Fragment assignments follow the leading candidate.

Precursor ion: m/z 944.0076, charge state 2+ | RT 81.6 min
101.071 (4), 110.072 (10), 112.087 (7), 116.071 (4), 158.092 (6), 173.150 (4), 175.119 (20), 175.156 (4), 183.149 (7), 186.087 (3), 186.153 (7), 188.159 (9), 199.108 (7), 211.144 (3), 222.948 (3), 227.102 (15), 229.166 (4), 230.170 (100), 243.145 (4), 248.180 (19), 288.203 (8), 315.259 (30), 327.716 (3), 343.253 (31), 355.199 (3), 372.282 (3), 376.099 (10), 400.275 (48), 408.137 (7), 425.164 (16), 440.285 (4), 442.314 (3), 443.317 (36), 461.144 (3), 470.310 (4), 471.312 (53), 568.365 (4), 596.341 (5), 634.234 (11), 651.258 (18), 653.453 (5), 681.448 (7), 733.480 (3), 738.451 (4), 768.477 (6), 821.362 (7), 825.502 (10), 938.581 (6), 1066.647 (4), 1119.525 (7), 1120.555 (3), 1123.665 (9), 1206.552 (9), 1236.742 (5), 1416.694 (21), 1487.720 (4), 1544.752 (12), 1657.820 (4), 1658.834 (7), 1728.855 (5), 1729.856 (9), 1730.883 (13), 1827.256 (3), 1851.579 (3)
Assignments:
101.071: Q immonium
112.087: R-NH3 immonium
158.092: y1-NH3
175.119: y1
183.149: internal PL-CO
186.087: internal QG
199.108: internal PE-CO
211.144: internal PL
227.102: internal PE
230.170: tag ion
315.259: a1
343.253: b1
355.199: internal PLSG
372.282: a2
376.099: internal PEC(+45.99)
400.275: b2
408.137: y3-NH3
425.164: y3
443.317: a3
471.312: b3
568.365: b4
596.341: internal PLSGLQ
634.234: y5-NH3
651.258: y5
653.453: a5
681.448: b5
768.477: b6
821.362: y7
825.502: b7
938.581: b8
1066.647: b9
1119.525: y10
1123.665: b10
1206.552: y11
1236.742: b11
1416.694: y13
1487.720: y14
1544.752: y15
Candidate: (+229.16)-LGAPLSGLQGLPEC(+45.99)TR, 99%
Mods: a TMT 6/10/11-plex tag on the N-terminus and methylthio (MMTS) blocking on C14; Formula: C78[13C]4H140N21[15N]O24S2; Monoisotopic mass: 1885.9957 Da; Error: +2.6 ppm; Intensity explained: 79%

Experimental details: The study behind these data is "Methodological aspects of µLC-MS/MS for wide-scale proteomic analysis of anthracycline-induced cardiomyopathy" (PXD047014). Sample organism: Oryctolagus cuniculus. Recorded for this sample: strain: New Zealand White; material: left ventricular myocardium; tmt channels: daunorubicin-treated and saline control, 3 animals each. Enzymatic digestion was performed using trypsin. MS instrument: Q Exactive | fragmentation: HCD.